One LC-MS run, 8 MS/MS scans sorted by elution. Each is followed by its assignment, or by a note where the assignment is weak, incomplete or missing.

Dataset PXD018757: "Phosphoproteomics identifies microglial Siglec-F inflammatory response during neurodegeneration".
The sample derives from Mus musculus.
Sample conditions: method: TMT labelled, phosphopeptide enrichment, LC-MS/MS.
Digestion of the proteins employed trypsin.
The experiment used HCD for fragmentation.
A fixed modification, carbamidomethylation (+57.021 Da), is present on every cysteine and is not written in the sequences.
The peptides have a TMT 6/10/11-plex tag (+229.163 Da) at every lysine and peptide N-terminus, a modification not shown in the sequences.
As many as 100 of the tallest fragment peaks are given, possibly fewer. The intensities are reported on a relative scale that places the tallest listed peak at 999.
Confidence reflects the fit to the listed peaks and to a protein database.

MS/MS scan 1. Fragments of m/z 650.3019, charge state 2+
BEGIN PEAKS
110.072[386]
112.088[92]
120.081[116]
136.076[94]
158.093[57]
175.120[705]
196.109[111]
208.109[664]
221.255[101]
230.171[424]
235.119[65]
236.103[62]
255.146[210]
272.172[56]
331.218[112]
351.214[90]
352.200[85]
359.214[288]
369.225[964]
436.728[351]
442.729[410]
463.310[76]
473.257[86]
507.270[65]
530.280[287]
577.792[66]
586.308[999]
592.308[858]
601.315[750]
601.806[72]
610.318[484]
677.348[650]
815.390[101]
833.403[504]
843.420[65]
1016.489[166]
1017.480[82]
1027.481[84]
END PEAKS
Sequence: ENGFSS[Phospho]PPR
Estimated confidence: very likely
Alternative assignments: ENGFS[Phospho]SPPR (long shot)
Positional isomers that this scan does not fully resolve.
Mods: phosphorylation on S6 | Bond coverage: 7 of 8 | Residues whose order the peaks leave open: S5-S6
Assignments (first sequence): 112.088 = imm R-NH3 | 120.081 = imm F | 158.093 = y1-NH3 | 175.120 = y1 | 230.171 = whole tag | 255.146 = y2-NH3 | 272.172 = y2 | 331.218 = a1 | 351.214 = y3-H2O | 352.200 = y3-NH3 | 359.214 = b1 | 369.225 = y3 | 473.257 = b2 | 530.280 = b3 | 601.315 = precursor-H3PO4^2 | 677.348 = b4 | 833.403 = b6-H3PO4 | 843.420 = y8-H3PO4

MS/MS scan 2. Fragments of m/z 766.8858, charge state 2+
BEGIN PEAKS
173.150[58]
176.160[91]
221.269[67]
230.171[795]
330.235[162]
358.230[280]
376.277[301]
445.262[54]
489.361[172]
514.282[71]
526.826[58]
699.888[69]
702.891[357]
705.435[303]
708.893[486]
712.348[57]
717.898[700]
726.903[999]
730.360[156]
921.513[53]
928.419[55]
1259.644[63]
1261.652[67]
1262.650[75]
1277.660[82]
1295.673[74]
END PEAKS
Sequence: QSS[Phospho]TDSELK
Estimated confidence: very likely
Alternative assignments: none close
Mods: phosphorylation on S3 | Bond coverage: 6 of 8 | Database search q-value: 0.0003 | Residues whose order the peaks leave open: T4-D5, S6-E7
Assignments: 230.171 = whole tag | 330.235 = a1 | 358.230 = b1 | 376.277 = y1 | 445.262 = b2 | 489.361 = y2 | 514.282 = b3-H3PO4 | 705.435 = y4 | 717.898 = precursor-H3PO4^2 | 730.360 = b5-H3PO4 | 921.513 = y6

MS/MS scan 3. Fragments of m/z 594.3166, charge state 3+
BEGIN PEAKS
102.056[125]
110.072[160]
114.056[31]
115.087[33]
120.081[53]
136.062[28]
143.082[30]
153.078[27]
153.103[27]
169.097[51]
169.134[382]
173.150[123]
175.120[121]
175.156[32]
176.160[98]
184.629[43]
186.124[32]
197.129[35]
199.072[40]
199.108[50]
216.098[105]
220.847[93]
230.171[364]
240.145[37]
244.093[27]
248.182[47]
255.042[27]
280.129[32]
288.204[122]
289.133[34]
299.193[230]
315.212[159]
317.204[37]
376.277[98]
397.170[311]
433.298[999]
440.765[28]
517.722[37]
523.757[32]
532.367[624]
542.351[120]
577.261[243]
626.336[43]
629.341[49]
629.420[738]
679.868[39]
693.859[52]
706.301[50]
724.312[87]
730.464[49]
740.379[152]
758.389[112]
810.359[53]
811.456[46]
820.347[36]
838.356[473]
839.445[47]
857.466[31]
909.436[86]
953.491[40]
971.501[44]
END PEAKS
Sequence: S[Phospho]PTENVNTPVGK
Estimated confidence: near certain
Alternative assignments: none close
Mods: phosphorylation on S1 | Bond coverage: 8 of 11 | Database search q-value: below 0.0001 | Residues whose order the peaks leave open: P2-E4, V6-N7
Assignments: 102.056 = imm E | 169.134 = int. PV-CO | 197.129 = int. PV | 199.108 = int. PT | 216.098 = int. NT | 230.171 = whole tag | 244.093 = int. EN | 315.212 = y4^2 | 376.277 = y1 | 397.170 = b1 | 433.298 = y2 | 532.367 = y3 | 577.261 = b3-H2O | 626.336 = b4-H3PO4 | 629.420 = y4 | 706.301 = b4-H2O | 724.312 = b4 | 730.464 = y5 | 740.379 = b5-H3PO4 | 810.359 = a5 | 820.347 = b5-H2O | 838.356 = b5 | 839.445 = b6-H3PO4 | 953.491 = b7-H3PO4

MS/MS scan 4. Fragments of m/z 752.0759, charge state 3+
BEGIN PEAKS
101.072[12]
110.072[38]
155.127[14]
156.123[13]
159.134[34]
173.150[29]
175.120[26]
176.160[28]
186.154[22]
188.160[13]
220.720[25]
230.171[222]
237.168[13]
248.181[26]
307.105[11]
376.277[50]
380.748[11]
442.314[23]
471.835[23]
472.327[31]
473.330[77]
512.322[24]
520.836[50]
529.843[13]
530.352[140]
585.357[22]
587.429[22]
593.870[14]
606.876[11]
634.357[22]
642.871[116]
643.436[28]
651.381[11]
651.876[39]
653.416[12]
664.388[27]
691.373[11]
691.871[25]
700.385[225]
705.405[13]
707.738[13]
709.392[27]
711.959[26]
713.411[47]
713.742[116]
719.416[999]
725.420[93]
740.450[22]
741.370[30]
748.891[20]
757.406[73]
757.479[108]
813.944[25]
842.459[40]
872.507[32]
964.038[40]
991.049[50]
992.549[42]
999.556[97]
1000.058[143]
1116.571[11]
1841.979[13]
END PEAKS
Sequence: KLS[Phospho]RDEDDNLGPK
Estimated confidence: near certain
Alternative assignments: none close
Mods: phosphorylation on S3 | Bond coverage: 8 of 12 | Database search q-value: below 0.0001 | Residues whose order the peaks leave open: L2-D5, E6-D7
Assignments: 230.171 = whole tag | 237.168 = y2^2 | 376.277 = y1 | 473.330 = y2 | 520.836 = b5-H3PO4^2 | 530.352 = y3 | 585.357 = b6-H3PO4^2 | 587.429 = b1 | 642.871 = b7-H3PO4^2 | 643.436 = y4 | 700.385 = b8-H3PO4^2 | 719.416 = precursor-H3PO4^3 | 740.450 = y5-NH3 | 757.406 = b9-H3PO4^2 | 757.479 = y5 | 813.944 = b10-H3PO4^2 | 842.459 = b11-H3PO4^2 | 872.507 = y6 | 1116.571 = y8

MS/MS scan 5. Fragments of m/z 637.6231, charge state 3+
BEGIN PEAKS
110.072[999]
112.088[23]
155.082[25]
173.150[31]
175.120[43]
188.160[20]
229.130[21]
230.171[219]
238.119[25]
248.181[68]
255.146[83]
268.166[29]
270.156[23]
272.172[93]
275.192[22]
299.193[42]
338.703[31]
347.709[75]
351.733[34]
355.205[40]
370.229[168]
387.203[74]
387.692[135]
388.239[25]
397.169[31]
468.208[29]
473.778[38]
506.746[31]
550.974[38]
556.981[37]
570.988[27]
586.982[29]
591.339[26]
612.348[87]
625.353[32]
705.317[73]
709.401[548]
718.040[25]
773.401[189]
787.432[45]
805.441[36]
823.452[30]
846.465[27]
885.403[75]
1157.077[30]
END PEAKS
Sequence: S[Phospho]APASPT[Phospho]HPGLM[Oxidation]SPR
Estimated confidence: toss-up
Alternative assignments: S[Phospho]APAS[Phospho]PTHPGLM[Oxidation]SPR (long shot)
Positional isomers that this scan does not fully resolve.
Assignments (first sequence): 110.072 = imm H | 112.088 = imm R-NH3 | 155.082 = int. PG | 175.120 = y1 | 230.171 = whole tag | 255.146 = y2-NH3 | 268.166 = int. PGL | 272.172 = y2 | 355.205 = y7-CH4SO^2 | 370.229 = b2-H3PO4 | 387.203 = y7^2 | 397.169 = b1 | 468.208 = b2 | 612.348 = y6-CH4SO | 625.353 = b5-H3PO4 | 705.317 = b5-H2O | 709.401 = y7-CH4SO | 773.401 = y7 | 846.465 = y8-CH4SO

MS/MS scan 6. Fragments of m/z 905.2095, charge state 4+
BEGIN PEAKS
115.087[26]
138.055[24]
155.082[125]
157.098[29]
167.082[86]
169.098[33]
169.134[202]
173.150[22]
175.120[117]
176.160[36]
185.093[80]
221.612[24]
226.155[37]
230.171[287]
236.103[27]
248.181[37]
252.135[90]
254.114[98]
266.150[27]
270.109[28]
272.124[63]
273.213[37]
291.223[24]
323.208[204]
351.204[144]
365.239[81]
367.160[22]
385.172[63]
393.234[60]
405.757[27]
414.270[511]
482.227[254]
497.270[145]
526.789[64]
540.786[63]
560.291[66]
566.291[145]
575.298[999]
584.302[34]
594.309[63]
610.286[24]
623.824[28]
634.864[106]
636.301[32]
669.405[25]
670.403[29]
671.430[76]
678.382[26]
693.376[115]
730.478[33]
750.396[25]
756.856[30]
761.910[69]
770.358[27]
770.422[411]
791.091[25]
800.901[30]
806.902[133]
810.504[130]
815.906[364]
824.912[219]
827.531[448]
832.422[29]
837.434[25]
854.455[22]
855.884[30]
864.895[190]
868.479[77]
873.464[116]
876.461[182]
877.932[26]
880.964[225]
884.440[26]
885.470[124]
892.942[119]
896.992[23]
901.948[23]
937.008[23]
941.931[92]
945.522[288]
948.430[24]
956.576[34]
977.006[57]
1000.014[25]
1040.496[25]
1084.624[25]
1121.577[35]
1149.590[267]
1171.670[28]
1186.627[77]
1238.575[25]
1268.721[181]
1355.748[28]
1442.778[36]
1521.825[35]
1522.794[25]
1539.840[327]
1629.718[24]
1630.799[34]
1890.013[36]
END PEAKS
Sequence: YGGSVGSRSS[Phospho]PPATDPGPVPSSPSQEPPTKR
Estimated confidence: very likely
Alternative assignments: none close
Mods: phosphorylation on S10 | Bond coverage: 22 of 30 | Residues whose order the peaks leave open: G2-S4, P11-A13, T14-D15, P18-V19, P28-K30
Assignments: 155.082 = int. PG | 157.098 = int. VG | 167.082 = int. PS-H2O | 169.098 = int. PA | 175.120 = y1 | 185.093 = int. PS | 230.171 = whole tag | 252.135 = int. PGP | 254.114 = int. PSS-H2O | 266.150 = int. PPA | 270.109 = int. DPG | 272.124 = int. PSS | 351.204 = int. PGPV | 365.239 = a1 | 367.160 = int. DPGP | 385.172 = int. PATD | 393.234 = b1 | 405.757 = y5-NH3^2 | 414.270 = y5^2 | 482.227 = int. PPATD | 497.270 = b8^2 | 540.786 = b9^2 | 575.298 = b10-H3PO4^2 | 594.309 = b4 | 623.824 = b11-H3PO4^2 | 634.864 = y9^2 | 636.301 = int. PSQEPP | 678.382 = y10^2 | 693.376 = b5 | 730.478 = y4 | 750.396 = b6 | 756.856 = b13^2 | 761.910 = y12-NH3^2 | 770.422 = y12^2 | 791.091 = y21^3 | 810.504 = y5-NH3 | 815.906 = b15-H3PO4^2 | 827.531 = y5 | 837.434 = b7 | 855.884 = b15-H2O^2 | 864.895 = b15^2 | 868.479 = y14^2 | 892.942 = b17-H3PO4^2 | 896.992 = y15^2 | 937.008 = y16-NH3^2 | 941.931 = b17^2 | 945.522 = y16^2 | 956.576 = y6 | 1084.624 = y7 | 1149.590 = b10-H3PO4 | 1171.670 = y8 | 1268.721 = y9 | 1355.748 = y10 | 1442.778 = y11 | 1521.825 = y12-H2O | 1522.794 = y12-NH3 | 1539.840 = y12 | 1630.799 = b15-H3PO4 | 1890.013 = y16

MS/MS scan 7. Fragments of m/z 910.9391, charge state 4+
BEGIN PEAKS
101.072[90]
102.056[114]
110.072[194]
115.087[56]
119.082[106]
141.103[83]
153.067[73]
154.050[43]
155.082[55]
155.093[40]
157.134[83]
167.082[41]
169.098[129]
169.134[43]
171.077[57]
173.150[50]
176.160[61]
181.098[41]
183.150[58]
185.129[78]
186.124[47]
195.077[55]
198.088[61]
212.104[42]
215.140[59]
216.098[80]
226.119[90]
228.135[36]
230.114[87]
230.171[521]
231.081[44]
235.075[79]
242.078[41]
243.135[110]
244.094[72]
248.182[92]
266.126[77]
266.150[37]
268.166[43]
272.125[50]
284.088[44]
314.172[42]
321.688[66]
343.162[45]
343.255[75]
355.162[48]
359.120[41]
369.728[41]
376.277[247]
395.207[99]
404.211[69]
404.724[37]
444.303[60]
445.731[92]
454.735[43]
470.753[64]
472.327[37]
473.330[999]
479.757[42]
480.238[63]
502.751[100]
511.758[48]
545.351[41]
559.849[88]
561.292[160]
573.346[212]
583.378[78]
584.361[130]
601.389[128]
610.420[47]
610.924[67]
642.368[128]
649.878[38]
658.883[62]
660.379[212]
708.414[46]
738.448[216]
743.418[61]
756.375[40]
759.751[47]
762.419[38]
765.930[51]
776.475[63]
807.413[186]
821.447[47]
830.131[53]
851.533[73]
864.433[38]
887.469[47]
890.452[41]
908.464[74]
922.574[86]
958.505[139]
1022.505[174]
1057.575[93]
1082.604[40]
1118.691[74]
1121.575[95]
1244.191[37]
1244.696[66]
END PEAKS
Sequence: LTESM[Oxidation]TNVLEGDSM[Oxidation]DQDVES[Phospho]PVAIHQPK
Estimated confidence: near certain
Alternative assignments: none close
Mods: oxidation on M5, oxidation on M14 and phosphorylation on S20 | Bond coverage: 15 of 27 | Residues whose order the peaks leave open: L9-S20, P21-V22
Assignments: 101.072 = imm Q | 102.056 = imm E | 110.072 = imm H | 157.134 = int. AI-CO | 185.129 = int. AI | 198.088 = int. TN-H2O | 215.140 = int. LE-CO | 216.098 = int. TN | 226.119 = int. QP | 230.171 = whole tag | 235.075 = int. SM[Oxidation] | 243.135 = int. LE | 244.094 = int. DQ | 266.126 = int. HQ | 268.166 = int. PVA | 343.162 = int. QDV | 343.255 = b1 | 359.120 = int. DQD | 369.728 = y4^2 | 376.277 = y1 | 444.303 = b2 | 473.330 = y2 | 545.351 = a3 | 559.849 = y8^2 | 573.346 = b3 | 583.378 = y3-H2O | 584.361 = y3-NH3 | 601.389 = y3 | 642.368 = b4-H2O | 658.883 = y10-H3PO4^2 | 660.379 = b4 | 708.414 = y11-H3PO4^2 | 738.448 = y4 | 743.418 = b5-CH4SO | 765.930 = y12-H3PO4^2 | 807.413 = b5 | 851.533 = y5 | 887.469 = y14-H3PO4^2 | 890.452 = b6-H2O | 908.464 = b6 | 922.574 = y6 | 958.505 = b7-CH4SO | 1022.505 = b7 | 1057.575 = b8-CH4SO | 1118.691 = y8 | 1121.575 = b8

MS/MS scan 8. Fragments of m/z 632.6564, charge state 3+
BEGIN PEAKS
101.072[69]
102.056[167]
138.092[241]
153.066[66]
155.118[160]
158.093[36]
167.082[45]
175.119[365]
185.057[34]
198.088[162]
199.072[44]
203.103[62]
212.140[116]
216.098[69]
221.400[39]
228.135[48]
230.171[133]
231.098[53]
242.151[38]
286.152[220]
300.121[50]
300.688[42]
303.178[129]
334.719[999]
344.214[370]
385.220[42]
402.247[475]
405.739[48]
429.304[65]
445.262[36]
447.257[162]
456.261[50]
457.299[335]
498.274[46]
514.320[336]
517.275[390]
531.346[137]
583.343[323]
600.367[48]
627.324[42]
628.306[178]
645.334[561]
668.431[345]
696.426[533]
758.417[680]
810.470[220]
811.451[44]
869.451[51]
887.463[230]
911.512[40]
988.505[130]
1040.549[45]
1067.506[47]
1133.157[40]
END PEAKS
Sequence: NLGS[Phospho]INTELQDVQR
Estimated confidence: near certain
Alternative assignments: none close
Mods: phosphorylation on S4 | Bond coverage: 11 of 13 | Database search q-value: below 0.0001 | Residues whose order the peaks leave open: S4-N6
Assignments: 101.072 = imm Q | 102.056 = imm E | 158.093 = y1-NH3 | 175.119 = y1 | 198.088 = int. NT-H2O | 203.103 = int. TE-CO | 216.098 = int. NT | 228.135 = int. IN | 230.171 = whole tag | 231.098 = int. TE | 242.151 = int. LQ | 286.152 = y2-NH3 | 303.178 = y2 | 344.214 = b1 | 385.220 = y3-NH3 | 402.247 = y3 | 429.304 = a2 | 457.299 = b2 | 514.320 = b3 | 517.275 = y4 | 583.343 = b4-H3PO4 | 627.324 = y5-H2O | 628.306 = y5-NH3 | 645.334 = y5 | 696.426 = b5-H3PO4 | 758.417 = y6 | 810.470 = b6-H3PO4 | 869.451 = y7-H2O | 887.463 = y7 | 911.512 = b7-H3PO4 | 988.505 = y8